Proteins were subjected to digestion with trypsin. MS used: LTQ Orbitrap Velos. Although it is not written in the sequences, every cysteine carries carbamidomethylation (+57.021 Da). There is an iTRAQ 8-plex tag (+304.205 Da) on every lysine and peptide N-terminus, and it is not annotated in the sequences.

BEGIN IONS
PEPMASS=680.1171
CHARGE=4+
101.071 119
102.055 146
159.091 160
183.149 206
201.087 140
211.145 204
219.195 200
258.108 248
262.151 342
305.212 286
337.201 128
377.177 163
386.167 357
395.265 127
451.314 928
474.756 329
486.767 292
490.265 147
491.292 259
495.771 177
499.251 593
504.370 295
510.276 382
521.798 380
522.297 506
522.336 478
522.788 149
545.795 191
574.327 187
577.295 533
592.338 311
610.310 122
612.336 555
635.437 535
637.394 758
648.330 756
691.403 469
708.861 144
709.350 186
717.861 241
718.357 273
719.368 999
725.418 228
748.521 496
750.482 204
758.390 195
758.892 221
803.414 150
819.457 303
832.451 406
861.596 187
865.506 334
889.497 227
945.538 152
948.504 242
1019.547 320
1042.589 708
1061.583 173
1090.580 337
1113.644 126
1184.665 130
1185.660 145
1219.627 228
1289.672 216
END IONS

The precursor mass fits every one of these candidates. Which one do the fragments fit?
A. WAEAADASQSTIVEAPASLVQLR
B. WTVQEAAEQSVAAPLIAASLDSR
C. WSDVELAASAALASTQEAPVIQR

WTVQEAAEQSVAAPLIAASLDSR, option B.

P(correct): 0.99
Explained peaks: 262.151 = y2, 377.177 = y3, 490.265 = y4, 577.295 = y5, 648.330 = y6, 719.368 = y7, 832.451 = y8, 945.538 = y9, 1042.589 = y10, 521.798 = y10^2, 1184.665 = y12, 491.292 = b1, 592.338 = b2, 691.403 = b3, 819.457 = b4, 948.504 = b5, 1019.547 = b6, 1090.580 = b7, 1219.627 = b8, 574.327 = b2-H2O, 395.265 = internal APLI, 101.071 = imm. Q, 102.055 = imm. E, 159.091 = imm. W, 305.212 = intact tag, 1185.660 = y12 M+1